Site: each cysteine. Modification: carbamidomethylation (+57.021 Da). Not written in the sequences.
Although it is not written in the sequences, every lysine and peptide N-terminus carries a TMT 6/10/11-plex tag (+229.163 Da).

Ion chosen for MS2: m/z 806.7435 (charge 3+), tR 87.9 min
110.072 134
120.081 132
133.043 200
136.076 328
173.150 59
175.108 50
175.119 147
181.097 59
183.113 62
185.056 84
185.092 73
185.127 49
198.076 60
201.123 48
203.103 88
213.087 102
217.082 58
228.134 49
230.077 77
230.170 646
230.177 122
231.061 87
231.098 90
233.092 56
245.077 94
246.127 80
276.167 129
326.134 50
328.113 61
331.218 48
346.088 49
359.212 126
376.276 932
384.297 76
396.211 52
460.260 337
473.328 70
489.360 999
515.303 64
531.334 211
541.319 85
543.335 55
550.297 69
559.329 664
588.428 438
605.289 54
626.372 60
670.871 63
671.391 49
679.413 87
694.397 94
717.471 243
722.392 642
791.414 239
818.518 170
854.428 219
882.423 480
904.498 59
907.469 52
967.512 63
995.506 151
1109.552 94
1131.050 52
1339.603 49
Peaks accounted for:
133.043	C(cam) immonium
175.119	y1
230.170	cleaved tag
276.167	y2
543.335	b3
605.289	y5
670.871	b10 2+
671.391	b4
907.469	b14 2+
Sequences that fit:
1) LAEQLRAEAELCAEAEETR, probability 0.90
Mods: only the fixed ones
Backbone bonds with an ion: 6 of 18
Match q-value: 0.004
Protein: Myosin-14 (MYH14, Q7Z406)
Precursor neutral mass: 2417.209 Da

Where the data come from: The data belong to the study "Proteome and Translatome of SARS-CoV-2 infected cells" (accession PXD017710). Sample organism: Homo sapiens. Conditions of this sample: run type: fraction series; material: cells; fraction: 2. Peptides were produced with trypsin as the protease. Acquired on Q Exactive HF with HCD.